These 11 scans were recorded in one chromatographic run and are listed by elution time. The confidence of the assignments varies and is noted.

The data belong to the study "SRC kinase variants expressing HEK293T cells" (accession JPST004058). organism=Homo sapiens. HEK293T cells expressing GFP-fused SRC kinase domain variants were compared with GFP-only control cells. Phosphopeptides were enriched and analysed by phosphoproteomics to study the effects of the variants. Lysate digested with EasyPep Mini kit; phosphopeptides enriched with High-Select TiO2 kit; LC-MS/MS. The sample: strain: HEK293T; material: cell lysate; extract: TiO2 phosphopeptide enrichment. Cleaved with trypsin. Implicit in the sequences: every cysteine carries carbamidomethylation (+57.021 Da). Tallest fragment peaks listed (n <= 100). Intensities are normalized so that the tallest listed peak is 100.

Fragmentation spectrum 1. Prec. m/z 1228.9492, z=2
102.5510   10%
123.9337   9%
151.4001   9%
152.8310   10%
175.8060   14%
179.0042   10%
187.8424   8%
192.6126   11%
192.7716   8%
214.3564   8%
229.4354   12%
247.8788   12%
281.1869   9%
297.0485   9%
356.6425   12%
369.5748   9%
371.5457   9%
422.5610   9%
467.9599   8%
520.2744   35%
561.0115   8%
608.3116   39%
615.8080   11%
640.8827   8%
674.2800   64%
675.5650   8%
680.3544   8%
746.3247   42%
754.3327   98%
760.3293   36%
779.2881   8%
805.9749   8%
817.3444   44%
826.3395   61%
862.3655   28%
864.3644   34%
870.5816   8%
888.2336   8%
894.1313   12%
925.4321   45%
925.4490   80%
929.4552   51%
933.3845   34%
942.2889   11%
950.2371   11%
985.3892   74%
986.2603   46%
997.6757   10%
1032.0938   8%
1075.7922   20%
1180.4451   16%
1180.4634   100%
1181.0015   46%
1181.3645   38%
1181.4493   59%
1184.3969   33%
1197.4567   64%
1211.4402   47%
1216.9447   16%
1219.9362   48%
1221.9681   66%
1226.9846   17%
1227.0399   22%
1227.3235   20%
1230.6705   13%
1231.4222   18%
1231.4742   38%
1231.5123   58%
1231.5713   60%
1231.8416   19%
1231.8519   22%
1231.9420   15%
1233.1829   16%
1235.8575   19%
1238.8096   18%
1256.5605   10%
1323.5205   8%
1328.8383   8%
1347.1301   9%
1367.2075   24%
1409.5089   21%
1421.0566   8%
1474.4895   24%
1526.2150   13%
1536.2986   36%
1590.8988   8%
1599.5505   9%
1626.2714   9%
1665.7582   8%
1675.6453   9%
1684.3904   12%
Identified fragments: y5 = 520.27, y7 = 754.33, b6 = 674.28, b8 = 862.37, b9 = 933.38, p-H2O++ = 1219.94
Rank 1: SQNSQESTADES[Phospho]EDDM[Oxidation]SSQASK (35%) / SQNSQESTADESEDDM[Oxidation]S[Phospho]SQASK (10%) / S[Phospho]QNSQESTADESEDDM[Oxidation]SSQASK (10%)
Observed mass: 2455.884 Da

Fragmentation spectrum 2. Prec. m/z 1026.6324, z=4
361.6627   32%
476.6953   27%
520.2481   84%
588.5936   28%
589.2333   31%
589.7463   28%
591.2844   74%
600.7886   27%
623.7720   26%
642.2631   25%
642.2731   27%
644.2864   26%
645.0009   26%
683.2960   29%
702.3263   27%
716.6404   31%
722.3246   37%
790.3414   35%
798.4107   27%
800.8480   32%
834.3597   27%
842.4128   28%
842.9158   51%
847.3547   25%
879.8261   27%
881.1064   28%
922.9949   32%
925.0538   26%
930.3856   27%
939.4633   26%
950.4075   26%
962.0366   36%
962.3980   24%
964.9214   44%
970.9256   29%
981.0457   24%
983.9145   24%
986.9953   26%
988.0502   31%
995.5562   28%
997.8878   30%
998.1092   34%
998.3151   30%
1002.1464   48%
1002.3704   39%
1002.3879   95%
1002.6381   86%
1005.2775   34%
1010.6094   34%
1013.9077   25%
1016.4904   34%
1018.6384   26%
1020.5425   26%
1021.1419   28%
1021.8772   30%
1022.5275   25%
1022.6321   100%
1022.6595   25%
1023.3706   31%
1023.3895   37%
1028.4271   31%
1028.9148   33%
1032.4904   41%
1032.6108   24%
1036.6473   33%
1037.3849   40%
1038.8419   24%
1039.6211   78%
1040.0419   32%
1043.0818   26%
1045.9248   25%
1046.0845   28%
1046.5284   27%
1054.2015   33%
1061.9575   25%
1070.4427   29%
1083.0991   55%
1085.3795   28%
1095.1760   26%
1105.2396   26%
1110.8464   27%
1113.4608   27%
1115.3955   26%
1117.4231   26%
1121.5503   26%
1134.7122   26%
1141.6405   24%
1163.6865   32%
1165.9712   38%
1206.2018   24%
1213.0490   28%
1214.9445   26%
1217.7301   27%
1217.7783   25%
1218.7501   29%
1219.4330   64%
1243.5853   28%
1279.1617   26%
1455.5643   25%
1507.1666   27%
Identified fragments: no ion series assigned
Rank 1: no confident match
Observed mass: 4102.500 Da

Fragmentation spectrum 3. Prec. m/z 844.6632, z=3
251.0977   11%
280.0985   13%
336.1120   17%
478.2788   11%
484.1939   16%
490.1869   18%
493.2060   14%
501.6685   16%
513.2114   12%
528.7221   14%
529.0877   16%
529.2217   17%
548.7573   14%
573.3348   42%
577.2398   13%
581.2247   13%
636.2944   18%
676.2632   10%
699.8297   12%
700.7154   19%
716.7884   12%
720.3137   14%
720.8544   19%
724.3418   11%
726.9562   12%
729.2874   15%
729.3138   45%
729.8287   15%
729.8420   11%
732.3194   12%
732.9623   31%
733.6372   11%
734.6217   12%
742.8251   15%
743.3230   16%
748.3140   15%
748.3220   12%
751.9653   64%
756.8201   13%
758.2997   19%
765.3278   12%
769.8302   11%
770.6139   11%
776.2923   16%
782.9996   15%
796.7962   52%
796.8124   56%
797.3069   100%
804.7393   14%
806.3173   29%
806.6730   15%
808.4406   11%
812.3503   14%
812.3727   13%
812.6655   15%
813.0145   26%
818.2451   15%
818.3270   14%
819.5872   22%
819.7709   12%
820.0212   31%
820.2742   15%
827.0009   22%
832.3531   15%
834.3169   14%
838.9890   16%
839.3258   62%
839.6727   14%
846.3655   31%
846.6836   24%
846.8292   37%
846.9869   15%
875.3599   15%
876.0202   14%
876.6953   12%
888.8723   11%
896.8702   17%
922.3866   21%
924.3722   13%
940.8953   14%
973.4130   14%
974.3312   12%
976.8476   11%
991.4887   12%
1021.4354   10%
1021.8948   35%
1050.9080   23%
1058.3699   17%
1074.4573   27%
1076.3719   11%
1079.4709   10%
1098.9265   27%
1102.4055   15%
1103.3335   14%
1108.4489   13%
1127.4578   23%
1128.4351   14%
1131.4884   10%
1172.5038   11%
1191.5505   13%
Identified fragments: y7 = 724.34, y10++ = 581.22, y12++ = 716.79, y18++ = 1021.89, y20++ = 1098.93, y21++ = 1127.46, y21+++ = 751.97, y22+++ = 806.32, b5 = 490.19, b8 = 797.31, b18++ = 976.85, b19++ = 1058.37, a2 = 251.10, p-NH3+++ = 838.99
Rank 1: DYGPGSYGGMDRDY[Phospho]GHGSYGGQR (85%)
Bond coverage: 10 of 22 | Observed mass: 2530.968 Da

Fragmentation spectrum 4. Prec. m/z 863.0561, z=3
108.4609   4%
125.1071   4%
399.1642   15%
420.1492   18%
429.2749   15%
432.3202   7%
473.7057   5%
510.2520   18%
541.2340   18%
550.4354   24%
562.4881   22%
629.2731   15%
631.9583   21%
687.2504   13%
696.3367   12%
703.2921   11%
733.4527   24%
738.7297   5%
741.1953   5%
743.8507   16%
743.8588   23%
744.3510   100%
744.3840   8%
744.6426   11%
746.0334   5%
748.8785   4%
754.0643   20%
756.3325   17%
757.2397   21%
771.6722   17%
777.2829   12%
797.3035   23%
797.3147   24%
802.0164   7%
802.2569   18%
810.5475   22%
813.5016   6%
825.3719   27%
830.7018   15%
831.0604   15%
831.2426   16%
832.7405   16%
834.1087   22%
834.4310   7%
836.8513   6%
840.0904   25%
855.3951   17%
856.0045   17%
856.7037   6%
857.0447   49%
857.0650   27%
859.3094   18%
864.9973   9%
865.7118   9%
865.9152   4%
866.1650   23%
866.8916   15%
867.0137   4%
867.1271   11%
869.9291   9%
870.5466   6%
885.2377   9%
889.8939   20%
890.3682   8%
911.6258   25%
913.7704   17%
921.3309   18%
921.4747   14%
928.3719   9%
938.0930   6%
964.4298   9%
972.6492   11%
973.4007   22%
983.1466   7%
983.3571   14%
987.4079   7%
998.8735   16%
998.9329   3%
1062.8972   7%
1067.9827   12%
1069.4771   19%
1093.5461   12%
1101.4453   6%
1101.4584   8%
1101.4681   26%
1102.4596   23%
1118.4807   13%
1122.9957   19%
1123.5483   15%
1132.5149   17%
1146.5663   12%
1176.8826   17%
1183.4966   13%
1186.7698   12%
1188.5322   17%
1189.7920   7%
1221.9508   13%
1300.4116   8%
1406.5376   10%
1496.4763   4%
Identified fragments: y13++ = 743.85, y15++ = 866.89, y21++ = 1188.53, b5 = 541.23, b7 = 756.33, b8 = 855.40, b10 = 1101.46, y8-H2O++ = 473.71, y10-H3PO4 = 1093.55, y20-NH3++ = 1123.00, p-H2O+++ = 857.04
Rank 1: NPNQSSQVMDPPTARPTEPES[Phospho]PK (85%)
Bond coverage: 5 of 22 | Observed mass: 2586.146 Da

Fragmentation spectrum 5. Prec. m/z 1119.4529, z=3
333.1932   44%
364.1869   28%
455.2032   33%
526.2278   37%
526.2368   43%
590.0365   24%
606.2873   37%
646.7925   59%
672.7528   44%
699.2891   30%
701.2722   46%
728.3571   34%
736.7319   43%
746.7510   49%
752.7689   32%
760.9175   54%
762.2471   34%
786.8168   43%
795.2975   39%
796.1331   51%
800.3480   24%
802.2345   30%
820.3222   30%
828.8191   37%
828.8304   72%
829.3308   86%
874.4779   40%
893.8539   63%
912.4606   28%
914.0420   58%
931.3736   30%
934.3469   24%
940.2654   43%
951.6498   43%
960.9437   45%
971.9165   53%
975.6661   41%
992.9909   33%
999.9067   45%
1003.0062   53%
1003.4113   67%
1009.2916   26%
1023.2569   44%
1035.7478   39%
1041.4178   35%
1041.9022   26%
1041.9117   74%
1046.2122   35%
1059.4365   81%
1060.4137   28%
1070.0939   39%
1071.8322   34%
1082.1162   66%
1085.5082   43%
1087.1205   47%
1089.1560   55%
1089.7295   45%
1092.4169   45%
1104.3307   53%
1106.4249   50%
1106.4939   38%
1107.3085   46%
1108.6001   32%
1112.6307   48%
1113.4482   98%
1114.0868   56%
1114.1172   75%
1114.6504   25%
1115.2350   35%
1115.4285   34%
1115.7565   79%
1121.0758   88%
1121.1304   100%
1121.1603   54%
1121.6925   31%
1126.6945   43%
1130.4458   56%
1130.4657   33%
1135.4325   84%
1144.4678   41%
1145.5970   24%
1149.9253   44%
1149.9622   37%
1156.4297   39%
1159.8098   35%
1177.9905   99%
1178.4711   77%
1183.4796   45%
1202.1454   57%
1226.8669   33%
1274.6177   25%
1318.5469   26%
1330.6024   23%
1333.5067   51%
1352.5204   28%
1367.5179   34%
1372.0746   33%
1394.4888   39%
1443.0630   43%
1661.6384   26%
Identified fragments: y3 = 333.19, y6 = 606.29, y16++ = 828.82, y20++ = 1041.91, y27++ = 1352.52, b9 = 931.37, b11 = 1059.44, b12 = 1130.47, y16-NH3++ = 820.32, y29-H2O++ = 1443.06, b11-H2O = 1041.42, p-H2O+++ = 1113.45
Rank 1: [Gln->pyro-Glu]-QPGSTAQYDAGAGSPEAEPTDSDS[Phospho]PPSSSADASR (35%) / [Gln->pyro-Glu]-QPGSTAQYDAGAGSPEAEPTDSDSPPS[Phospho]SSADASR (10%) / [Gln->pyro-Glu]-QPGSTAQYDAGAGSPEAEPTDSDSPPSS[Phospho]SADASR (10%) / [Gln->pyro-Glu]-QPGSTAQYDAGAGSPEAEPTDS[Phospho]DSPPSSSADASR (5%)
Observed mass: 3355.337 Da

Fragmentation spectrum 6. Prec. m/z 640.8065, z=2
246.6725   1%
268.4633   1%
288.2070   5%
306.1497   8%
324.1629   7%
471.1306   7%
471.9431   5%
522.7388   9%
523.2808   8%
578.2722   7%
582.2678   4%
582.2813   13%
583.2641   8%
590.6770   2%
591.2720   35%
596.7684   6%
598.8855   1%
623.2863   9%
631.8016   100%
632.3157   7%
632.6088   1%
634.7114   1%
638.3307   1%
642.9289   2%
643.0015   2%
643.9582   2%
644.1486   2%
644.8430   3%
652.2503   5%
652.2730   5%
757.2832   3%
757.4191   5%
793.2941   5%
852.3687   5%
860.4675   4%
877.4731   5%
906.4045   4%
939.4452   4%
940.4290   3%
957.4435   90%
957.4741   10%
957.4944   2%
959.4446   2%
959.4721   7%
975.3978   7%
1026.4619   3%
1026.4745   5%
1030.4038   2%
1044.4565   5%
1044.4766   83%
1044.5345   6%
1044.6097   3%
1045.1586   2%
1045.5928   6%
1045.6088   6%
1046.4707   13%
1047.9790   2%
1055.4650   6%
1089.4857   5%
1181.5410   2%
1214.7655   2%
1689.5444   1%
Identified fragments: y2 = 288.21, y7 = 957.44, y8 = 1044.48, y8++ = 522.74, y9 = 1181.54, y9++ = 591.27, b3 = 324.16, b6 = 793.29, y7-H2O = 939.45, y7-NH3 = 940.43, y8-H2O = 1026.46, y9-H2O++ = 582.27, b8-H2O = 975.40, p-H2O++ = 631.80
Rank 1: VHSPY[Phospho]EISIR (99%)
Bond coverage: 5 of 9 | Observed mass: 1279.598 Da

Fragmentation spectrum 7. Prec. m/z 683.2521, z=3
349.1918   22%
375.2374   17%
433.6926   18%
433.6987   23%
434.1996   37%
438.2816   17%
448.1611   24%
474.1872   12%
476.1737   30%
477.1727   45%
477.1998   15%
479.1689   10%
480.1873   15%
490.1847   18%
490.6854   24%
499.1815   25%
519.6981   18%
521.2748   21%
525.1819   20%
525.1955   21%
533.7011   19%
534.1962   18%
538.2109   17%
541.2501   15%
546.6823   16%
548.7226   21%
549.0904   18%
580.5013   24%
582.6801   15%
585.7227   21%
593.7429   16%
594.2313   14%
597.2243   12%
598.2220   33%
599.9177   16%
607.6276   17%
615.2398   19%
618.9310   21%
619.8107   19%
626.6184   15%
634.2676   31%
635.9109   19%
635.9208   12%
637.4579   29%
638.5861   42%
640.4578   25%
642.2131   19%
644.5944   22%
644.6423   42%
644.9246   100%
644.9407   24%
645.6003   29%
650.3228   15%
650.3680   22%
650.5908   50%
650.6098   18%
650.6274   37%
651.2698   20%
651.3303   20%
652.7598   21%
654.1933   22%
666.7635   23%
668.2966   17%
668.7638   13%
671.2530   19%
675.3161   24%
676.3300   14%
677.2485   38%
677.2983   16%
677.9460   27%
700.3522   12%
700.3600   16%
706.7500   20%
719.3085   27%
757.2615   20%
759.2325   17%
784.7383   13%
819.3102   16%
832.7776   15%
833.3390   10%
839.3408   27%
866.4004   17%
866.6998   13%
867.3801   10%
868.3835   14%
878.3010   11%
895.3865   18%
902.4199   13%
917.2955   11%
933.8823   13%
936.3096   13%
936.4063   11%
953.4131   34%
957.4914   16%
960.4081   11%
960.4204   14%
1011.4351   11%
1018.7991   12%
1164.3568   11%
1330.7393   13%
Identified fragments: y3 = 375.24, y5 = 719.31, y6++ = 433.69, y7 = 953.41, y10++ = 634.27, b8 = 878.30, y8-NH3++ = 548.72, y11-H3PO4++ = 668.76, b9-H2O = 917.30, b10-H3PO4++ = 499.18, b11-H2O = 1164.36, b11-H2O++ = 582.68, b13-H3PO4++ = 666.76, b13-H2O++ = 706.75, p-H3PO4+++ = 650.59, p-H2O+++ = 677.25
Rank 1: GHGTCTS[Phospho]PGCSFTY[Phospho]VTR (65%) / GHGTCT[Phospho]SPGCSFTY[Phospho]VTR (10%) / GHGT[Phospho]CTSPGCSFTY[Phospho]VTR (10%) / GHGTCTS[Phospho]PGCSFT[Phospho]YVTR (5%)
Observed mass: 2046.734 Da

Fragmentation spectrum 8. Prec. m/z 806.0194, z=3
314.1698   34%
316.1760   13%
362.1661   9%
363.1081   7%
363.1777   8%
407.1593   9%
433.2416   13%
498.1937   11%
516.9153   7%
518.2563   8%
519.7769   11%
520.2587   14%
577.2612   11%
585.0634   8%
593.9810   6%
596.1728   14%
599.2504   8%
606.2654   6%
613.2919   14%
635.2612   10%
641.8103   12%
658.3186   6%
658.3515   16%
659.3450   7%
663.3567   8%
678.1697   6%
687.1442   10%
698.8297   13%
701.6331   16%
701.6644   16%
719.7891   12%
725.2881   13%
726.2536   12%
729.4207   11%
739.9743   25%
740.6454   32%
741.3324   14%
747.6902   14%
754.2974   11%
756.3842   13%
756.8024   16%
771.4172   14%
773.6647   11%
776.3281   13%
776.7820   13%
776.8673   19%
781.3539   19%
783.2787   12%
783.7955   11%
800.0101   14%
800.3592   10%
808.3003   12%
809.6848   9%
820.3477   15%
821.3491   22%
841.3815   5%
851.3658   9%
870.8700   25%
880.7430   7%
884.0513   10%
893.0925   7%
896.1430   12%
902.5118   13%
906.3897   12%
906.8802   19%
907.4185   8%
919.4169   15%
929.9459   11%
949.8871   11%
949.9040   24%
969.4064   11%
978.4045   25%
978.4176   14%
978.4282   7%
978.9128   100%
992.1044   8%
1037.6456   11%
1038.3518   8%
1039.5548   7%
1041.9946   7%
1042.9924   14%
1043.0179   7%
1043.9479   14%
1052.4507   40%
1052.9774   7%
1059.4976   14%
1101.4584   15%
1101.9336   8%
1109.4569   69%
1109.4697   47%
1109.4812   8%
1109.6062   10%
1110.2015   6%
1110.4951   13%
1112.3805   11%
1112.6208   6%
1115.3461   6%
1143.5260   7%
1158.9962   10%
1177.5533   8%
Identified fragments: y12++ = 698.83, y13++ = 820.35, y14++ = 870.87, y15++ = 906.39, y16++ = 949.90, y17++ = 978.40, y18+++ = 701.63, y19++ = 1109.46, y19+++ = 739.97, y20++ = 1159.00, b3 = 314.17, b5 = 518.26, y17-H2O++ = 969.41, b7-H2O = 658.32, p-H2O+++ = 800.01, p-NH3+++ = 800.36
Rank 1: VVDFGSATY[Phospho]DDEHHSTLVSTR (90%)
Bond coverage: 9 of 20 | Observed mass: 2415.036 Da

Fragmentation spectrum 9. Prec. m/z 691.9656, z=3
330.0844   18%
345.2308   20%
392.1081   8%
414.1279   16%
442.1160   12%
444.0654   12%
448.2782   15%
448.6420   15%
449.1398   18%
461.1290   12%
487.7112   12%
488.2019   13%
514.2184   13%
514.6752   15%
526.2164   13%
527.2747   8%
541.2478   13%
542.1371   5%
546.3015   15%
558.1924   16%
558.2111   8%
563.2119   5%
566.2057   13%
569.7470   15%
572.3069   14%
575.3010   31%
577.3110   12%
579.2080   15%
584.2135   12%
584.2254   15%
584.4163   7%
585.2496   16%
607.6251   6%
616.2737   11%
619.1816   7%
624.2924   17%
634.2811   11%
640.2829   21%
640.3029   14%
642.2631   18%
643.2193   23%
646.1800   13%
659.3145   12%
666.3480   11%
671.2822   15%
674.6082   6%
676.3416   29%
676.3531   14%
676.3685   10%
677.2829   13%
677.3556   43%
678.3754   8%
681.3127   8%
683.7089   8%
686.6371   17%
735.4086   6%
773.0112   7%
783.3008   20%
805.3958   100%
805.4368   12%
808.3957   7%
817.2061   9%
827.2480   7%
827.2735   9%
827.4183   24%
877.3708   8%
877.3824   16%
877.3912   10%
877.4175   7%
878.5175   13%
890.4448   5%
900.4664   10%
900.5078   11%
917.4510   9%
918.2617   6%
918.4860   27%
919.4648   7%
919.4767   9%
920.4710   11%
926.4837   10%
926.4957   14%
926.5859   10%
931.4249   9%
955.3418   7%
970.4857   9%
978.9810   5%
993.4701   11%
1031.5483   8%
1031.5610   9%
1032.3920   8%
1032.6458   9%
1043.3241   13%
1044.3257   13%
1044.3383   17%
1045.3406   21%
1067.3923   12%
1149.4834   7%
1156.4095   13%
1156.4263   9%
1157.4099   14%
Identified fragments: y5 = 575.30, y6 = 676.35, y7 = 805.40, y8 = 918.49, y9 = 1031.56, b5 = 584.23, b6 = 827.25, b6++ = 414.13, b8 = 1043.32, b9 = 1156.41, y8-H2O = 900.47, b5-H2O = 566.21, b7-H2O++ = 448.64, b7-NH3++ = 449.14, p-H3PO4+++ = 659.31, b8 isotope = 1044.33, b9 isotope = 1157.41
Rank 1: HCASQY[Phospho]SELLETTETPK (90%)
Bond coverage: 7 of 16 | Observed mass: 2072.875 Da

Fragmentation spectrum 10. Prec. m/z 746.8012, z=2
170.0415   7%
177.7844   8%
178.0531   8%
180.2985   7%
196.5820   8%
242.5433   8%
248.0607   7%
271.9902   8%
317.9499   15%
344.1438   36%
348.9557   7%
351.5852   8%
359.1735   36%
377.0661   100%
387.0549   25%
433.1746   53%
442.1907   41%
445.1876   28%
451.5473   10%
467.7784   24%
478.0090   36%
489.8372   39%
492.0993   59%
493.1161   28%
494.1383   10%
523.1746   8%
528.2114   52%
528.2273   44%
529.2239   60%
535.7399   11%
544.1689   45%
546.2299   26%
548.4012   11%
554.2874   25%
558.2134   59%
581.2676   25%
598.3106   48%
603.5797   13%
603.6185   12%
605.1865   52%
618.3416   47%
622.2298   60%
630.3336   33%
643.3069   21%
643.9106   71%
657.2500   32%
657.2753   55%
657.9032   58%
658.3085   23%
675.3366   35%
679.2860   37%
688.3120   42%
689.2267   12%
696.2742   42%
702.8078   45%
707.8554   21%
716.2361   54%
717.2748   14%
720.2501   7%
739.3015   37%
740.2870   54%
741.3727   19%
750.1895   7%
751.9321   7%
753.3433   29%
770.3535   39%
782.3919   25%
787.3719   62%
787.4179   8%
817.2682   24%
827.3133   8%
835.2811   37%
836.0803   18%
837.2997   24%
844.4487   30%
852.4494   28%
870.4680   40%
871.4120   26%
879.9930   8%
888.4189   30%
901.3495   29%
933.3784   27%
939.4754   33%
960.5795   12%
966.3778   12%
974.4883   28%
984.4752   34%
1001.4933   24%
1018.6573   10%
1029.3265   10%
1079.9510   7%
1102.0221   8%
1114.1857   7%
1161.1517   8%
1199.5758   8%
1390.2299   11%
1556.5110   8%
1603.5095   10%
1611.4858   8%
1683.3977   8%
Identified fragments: y3 = 492.10, y4 = 605.19, y6 = 835.28, b3 = 359.17, b7 = 787.37, b8 = 888.42, b9 = 1001.49, y6-H2O = 817.27, b5-NH3 = 528.21, b7-NH3 = 770.35, b9-NH3 = 984.48
Rank 1: LNMGEIETLDDY[Phospho] (90%)
Bond coverage: 5 of 11 | Observed mass: 1491.588 Da

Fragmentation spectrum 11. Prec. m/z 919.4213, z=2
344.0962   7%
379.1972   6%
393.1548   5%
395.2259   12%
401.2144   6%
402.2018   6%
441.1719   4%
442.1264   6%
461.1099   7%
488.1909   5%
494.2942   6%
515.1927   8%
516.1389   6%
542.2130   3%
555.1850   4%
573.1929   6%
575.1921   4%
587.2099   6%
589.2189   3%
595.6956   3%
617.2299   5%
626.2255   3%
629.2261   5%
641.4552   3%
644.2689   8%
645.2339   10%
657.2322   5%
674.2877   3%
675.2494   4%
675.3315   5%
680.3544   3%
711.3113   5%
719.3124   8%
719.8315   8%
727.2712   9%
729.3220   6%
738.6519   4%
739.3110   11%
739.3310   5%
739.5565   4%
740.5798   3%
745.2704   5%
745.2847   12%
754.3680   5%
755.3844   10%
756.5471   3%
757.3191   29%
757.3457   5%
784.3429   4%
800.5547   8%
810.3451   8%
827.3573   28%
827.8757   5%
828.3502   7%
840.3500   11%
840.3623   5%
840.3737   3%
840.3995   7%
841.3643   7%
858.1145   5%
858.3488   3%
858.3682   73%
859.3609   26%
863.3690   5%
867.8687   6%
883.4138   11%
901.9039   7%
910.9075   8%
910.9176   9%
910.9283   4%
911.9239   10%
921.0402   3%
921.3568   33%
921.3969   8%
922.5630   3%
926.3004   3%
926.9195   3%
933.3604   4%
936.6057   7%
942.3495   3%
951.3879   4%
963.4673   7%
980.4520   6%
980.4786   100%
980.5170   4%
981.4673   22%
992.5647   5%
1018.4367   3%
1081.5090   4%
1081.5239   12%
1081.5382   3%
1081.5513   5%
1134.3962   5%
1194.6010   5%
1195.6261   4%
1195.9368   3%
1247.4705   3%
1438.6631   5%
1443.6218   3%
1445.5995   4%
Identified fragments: y3 = 395.23, y4 = 494.29, y6 = 754.37, y7 = 883.41, y8 = 980.48, y9 = 1081.52, y10 = 1194.60, y11++ = 719.31, y13++ = 827.36, b6 = 757.32, b7 = 858.37, b12 = 1443.62, y8-NH3 = 963.47, b5-H2O = 626.23, b6-H2O = 739.31, b7-H2O = 840.35, a6 = 729.32, p-NH3++ = 910.91, internal-SEY[Phospho]L = 573.19, internal-EY[Phospho]LT = 587.21
Rank 1: LASEY[Phospho]LTPEEMVTFK (98%)
Bond coverage: 9 of 14 | Observed mass: 1836.828 Da